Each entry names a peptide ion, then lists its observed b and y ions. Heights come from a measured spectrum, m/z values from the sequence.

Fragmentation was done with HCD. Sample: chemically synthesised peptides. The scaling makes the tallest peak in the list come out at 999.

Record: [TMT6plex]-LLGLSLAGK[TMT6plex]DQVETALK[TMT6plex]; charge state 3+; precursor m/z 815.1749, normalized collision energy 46
'343.254','999' <b(1)>;
'376.276','639' <y(1)>;
'456.338','260' <b(2)>;
'489.360','190' <y(2)>;
'513.360','380' <b(3)>;
'560.397','110' <y(3)>;
'626.444','170' <b(4)>;
'656.442','30' <b(9)^2>;
'661.445','130' <y(4)>;
'713.476','230' <b(5)>;
'713.955','110' <b(10)^2>;
'777.985','50' <b(11)^2>;
'790.487','120' <y(5)>;
'826.560','70' <b(6)>;
'889.556','40' <y(6)>;
'892.040','30' <b(13)^2>;
'897.597','70' <b(7)>;
'954.619','30' <b(8)>;
'1017.614','50' <y(7)>

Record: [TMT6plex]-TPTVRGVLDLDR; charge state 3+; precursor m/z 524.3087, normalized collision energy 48
'175.119','999' <y(1)>;
'290.146','60' <y(2)>;
'331.218','500' <b(1)>;
'392.748','40' <b(5)^2>;
'403.230','330' <y(3)>;
'421.258','30' <b(6)^2>;
'470.793','30' <b(7)^2>;
'518.257','60' <y(4)>;
'529.318','230' <b(3)>;
'584.848','30' <b(9)^2>;
'628.387','60' <b(4)>;
'631.341','60' <y(5)>;
'730.409','20' <y(6)>;
'787.431','100' <y(7)>

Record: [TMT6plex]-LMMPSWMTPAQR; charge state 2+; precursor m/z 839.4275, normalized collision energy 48
'175.119','310' <y(1)>;
'303.178','50' <y(2)>;
'343.254','999' <b(1)>;
'374.215','20' <y(3)>;
'471.267','190' <y(4)>;
'474.295','679' <b(2)>;
'572.315','50' <y(5)>;
'605.335','290' <b(3)>;
'702.388','20' <b(4)>;
'703.356','30' <y(6)>;
'789.420','120' <b(5)>;
'889.435','20' <y(7)>;
'975.499','20' <b(6)>;
'976.467','20' <y(8)>;
'1073.520','30' <y(9)>;
'1204.560','10' <y(10)>;
'1335.601','10' <y(11)>

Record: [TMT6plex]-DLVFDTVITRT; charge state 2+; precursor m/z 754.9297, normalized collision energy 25
'276.167','30' <y(2)>;
'345.197','330' <b(1)>;
'377.214','60' <y(3)>;
'458.281','210' <b(2)>;
'490.298','50' <y(4)>;
'557.350','200' <b(3)>;
'589.367','40' <y(5)>;
'690.414','999' <y(6)>;
'695.401','579' <b(10)^2>;
'704.418','909' <b(4)>;
'805.441','50' <y(7)>;
'819.445','719' <b(5)>;
'920.493','40' <b(6)>;
'952.510','120' <y(8)>;
'1019.561','60' <b(7)>;
'1051.578','90' <y(9)>;
'1132.645','60' <b(8)>;
'1164.662','90' <y(10)>;
'1233.693','10' <b(9)>

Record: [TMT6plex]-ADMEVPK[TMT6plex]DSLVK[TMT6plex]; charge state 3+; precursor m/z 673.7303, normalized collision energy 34
'301.207','154' <b(1)>;
'376.276','384' <y(1)>;
'416.234','538' <b(2)>;
'475.344','154' <y(2)>;
'547.275','77' <b(3)>;
'588.428','77' <y(3)>;
'615.352','154' <b(7)^2>;
'622.903','999' <y(7)^2>;
'672.437','307' <y(8)^2>;
'672.865','845' <b(8)^2>;
'675.460','538' <y(4)>;
'676.317','461' <b(4)>;
'716.381','154' <b(9)^2>;
'772.923','230' <b(10)^2>;
'775.386','384' <b(5)>;
'790.487','77' <y(5)>;
'802.478','384' <y(10)^2>;
'822.458','154' <b(11)^2>;
'859.992','77' <y(11)^2>

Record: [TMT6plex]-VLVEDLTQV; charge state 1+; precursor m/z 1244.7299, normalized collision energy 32
'246.145','10' <y(2)>;
'329.239','350' <b(1)>;
'347.193','10' <y(3)>;
'442.323','490' <b(2)>;
'541.391','400' <b(3)>;
'670.434','290' <b(4)>;
'785.461','999' <b(5)>;
'898.545','360' <b(6)>;
'999.592','220' <b(7)>;
'1127.651','120' <b(8)>

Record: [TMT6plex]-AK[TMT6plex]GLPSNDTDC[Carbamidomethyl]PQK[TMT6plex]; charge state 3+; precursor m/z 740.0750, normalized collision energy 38
'301.197','300' <y(3)^2>;
'329.736','60' <b(2)^2>;
'358.247','250' <b(3)^2>;
'376.276','559' <y(1)>;
'381.212','70' <y(4)^2>;
'414.789','719' <b(4)^2>;
'463.315','40' <b(5)^2>;
'504.334','240' <y(2)>;
'506.831','130' <b(6)^2>;
'563.853','150' <b(7)^2>;
'601.387','999' <y(3)>;
'621.366','759' <b(8)^2>;
'671.890','90' <b(9)^2>;
'695.827','30' <y(10)^2>;
'715.487','160' <b(3)>;
'729.404','549' <b(10)^2>;
'761.418','420' <y(4)>;
'809.419','120' <b(11)^2>;
'828.571','240' <b(4)>;
'876.445','140' <y(5)>;
'921.975','10' <b(13)^2>;
'959.509','30' <y(13)^2>;
'977.492','130' <y(6)>;
'1012.656','20' <b(6)>;
'1092.519','40' <y(7)>;
'1126.698','30' <b(7)>;
'1206.562','30' <y(8)>;
'1241.725','30' <b(8)>;
'1293.594','20' <y(9)>;
'1390.647','100' <y(10)>;
'1457.800','40' <b(10)>

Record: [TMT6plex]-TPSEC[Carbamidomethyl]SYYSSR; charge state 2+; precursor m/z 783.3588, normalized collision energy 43
'175.119','999' <y(1)>;
'262.151','260' <y(2)>;
'331.218','969' <b(1)>;
'349.183','180' <y(3)>;
'428.271','10' <b(2)>;
'512.246','170' <y(4)>;
'515.303','330' <b(3)>;
'644.345','490' <b(4)>;
'675.310','130' <y(5)>;
'762.342','120' <y(6)>;
'804.376','260' <b(5)>;
'891.408','170' <b(6)>;
'922.372','130' <y(7)>;
'1051.415','50' <y(8)>;
'1138.447','80' <y(9)>;
'1235.500','130' <y(10)>

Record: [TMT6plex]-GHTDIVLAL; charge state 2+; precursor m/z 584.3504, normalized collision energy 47
'132.102','30' <y(1)>;
'203.139','30' <y(2)>;
'287.192','30' <b(1)>;
'320.666','999' <b(4)^2>;
'377.208','50' <b(5)^2>;
'424.251','100' <b(2)>;
'525.298','20' <b(3)>;
'640.325','380' <b(4)>;
'753.409','50' <b(5)>;
'852.478','10' <b(6)>

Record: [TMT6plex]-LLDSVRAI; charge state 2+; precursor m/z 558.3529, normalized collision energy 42
'132.102','130' <y(1)>;
'203.139','120' <y(2)>;
'343.254','390' <b(1)>;
'359.240','90' <y(3)>;
'387.229','10' <y(7)^2>;
'456.338','220' <b(2)>;
'457.287','390' <b(6)^2>;
'458.309','50' <y(4)>;
'492.806','60' <b(7)^2>;
'545.341','999' <y(5)>;
'571.365','939' <b(3)>;
'658.397','819' <b(4)>;
'660.367','240' <y(6)>;
'757.466','220' <b(5)>;
'773.452','360' <y(7)>

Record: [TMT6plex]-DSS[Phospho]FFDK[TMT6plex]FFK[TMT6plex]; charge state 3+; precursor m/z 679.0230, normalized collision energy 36
'345.197','450' <b(1)>;
'376.276','430' <y(1)>;
'432.229','100' <b(2)>;
'514.339','999' <y(4)^2>;
'523.344','240' <y(2)>;
'571.852','120' <y(5)^2>;
'645.387','120' <y(6)^2>;
'670.413','200' <y(3)>;
'718.921','190' <y(7)^2>;
'756.862','30' <b(8)^2>;
'1008.391','40' <b(6)>

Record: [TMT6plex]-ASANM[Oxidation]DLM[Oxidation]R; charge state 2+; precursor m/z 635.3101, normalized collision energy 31
'175.119','400' <y(1)>;
'301.207','400' <b(1)>;
'435.238','999' <y(3)>;
'835.382','999' <b(6)>;
'948.466','200' <b(7)>

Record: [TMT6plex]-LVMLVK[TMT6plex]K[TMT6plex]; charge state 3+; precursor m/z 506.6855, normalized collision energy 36
'343.254','599' <b(1)>;
'367.270','100' <y(2)^2>;
'376.276','350' <y(1)>;
'416.805','150' <y(3)^2>;
'442.323','380' <b(2)>;
'473.347','230' <y(4)^2>;
'538.867','549' <y(5)^2>;
'573.363','240' <b(3)>;
'588.401','999' <y(6)^2>;
'686.447','250' <b(4)>;
'733.534','140' <y(2)>;
'785.516','150' <b(5)>;
'832.602','150' <y(3)>;
'945.686','100' <y(4)>;
'1076.727','80' <y(5)>;
'1175.795','20' <y(6)>

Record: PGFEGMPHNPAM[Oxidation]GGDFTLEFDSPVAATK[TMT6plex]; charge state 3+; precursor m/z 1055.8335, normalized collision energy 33
'155.081','125' <b(2)>;
'302.150','94' <b(3)>;
'376.276','448' <y(1)>;
'408.263','94' <y(6)^2>;
'431.193','177' <b(4)>;
'477.323','520' <y(2)>;
'488.214','94' <b(5)>;
'548.361','614' <y(3)>;
'568.253','31' <b(11)^2>;
'619.254','166' <b(6)>;
'619.398','791' <y(4)>;
'718.466','187' <y(5)>;
'756.306','208' <b(15)^2>;
'815.519','999' <y(6)>;
'829.840','52' <b(16)^2>;
'853.366','125' <b(8)>;
'880.364','83' <b(17)^2>;
'902.551','489' <y(7)>;
'967.409','239' <b(9)>;
'1001.427','73' <b(19)^2>;
'1017.578','312' <y(8)>;
'1135.499','52' <b(11)>;
'1164.646','239' <y(9)>;
'1293.689','125' <y(10)>;
'1406.773','52' <y(11)>